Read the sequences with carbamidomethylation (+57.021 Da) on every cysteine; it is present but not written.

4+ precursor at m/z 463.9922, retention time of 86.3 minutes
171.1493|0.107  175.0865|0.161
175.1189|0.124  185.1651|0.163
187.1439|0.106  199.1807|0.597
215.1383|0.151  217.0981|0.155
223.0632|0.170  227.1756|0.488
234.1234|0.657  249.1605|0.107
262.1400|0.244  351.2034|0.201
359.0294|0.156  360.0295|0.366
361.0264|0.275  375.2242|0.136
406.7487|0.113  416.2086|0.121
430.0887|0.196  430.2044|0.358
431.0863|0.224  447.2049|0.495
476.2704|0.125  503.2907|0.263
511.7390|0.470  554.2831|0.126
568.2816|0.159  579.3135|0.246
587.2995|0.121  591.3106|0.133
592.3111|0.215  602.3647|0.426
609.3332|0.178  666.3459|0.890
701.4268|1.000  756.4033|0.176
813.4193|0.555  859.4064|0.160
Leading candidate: VIHENEHYIIETLDK
Assignment confidence: probable, 90%
Not ruled out: none found
Modified residues: none | Formula: C83H129N21O27 | Intensity explained: 17% | Bonds covered: 6 of 14 | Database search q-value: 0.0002 | Residues whose order the peaks leave open: V1-H7, I10-E11, D14-K15
Fragment annotation:
171.1493|0.107 [n/a]  175.0865|0.161 [n/a]
175.1189|0.124 [n/a]  185.1651|0.163 [a2+]
187.1439|0.106 [n/a]  199.1807|0.597 [n/a]
215.1383|0.151 [n/a]  217.0981|0.155 [n/a]
223.0632|0.170 [n/a]  227.1756|0.488 [n/a]
234.1234|0.657 [n/a]  249.1605|0.107 [n/a]
262.1400|0.244 [y2+]  351.2034|0.201 [n/a]
359.0294|0.156 [n/a]  360.0295|0.366 [n/a]
361.0264|0.275 [n/a]  375.2242|0.136 [y3+]
406.7487|0.113 [n/a]  416.2086|0.121 [n/a]
430.0887|0.196 [n/a]  430.2044|0.358 [b7++]
431.0863|0.224 [n/a]  447.2049|0.495 [n/a]
476.2704|0.125 [y4+]  503.2907|0.263 [n/a]
511.7390|0.470 [b8++]  554.2831|0.126 [n/a]
568.2816|0.159 [b9++]  579.3135|0.246 [n/a]
587.2995|0.121 [y5-H2O+]  591.3106|0.133 [n/a]
592.3111|0.215 [n/a]  602.3647|0.426 [n/a]
609.3332|0.178 [n/a]  666.3459|0.890 [n/a]
701.4268|1.000 [n/a]  756.4033|0.176 [n/a]
813.4193|0.555 [n/a]  859.4064|0.160 [b7+]
Apparently also in the isolation window: NFSDLGFK/2 at m/z 464.23, with 351.2034 [y3+] | 579.3135 [y5+] | 666.3459 [y6+] | 813.4193 [y7+]

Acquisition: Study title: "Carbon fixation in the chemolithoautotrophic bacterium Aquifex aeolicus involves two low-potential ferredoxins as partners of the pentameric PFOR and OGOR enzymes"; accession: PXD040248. Organism of origin: Aquifex aeolicus. Peptides were generated by digestion with trypsin. For these measurements the instrument was Q Exactive and fragmentation was done by HCD.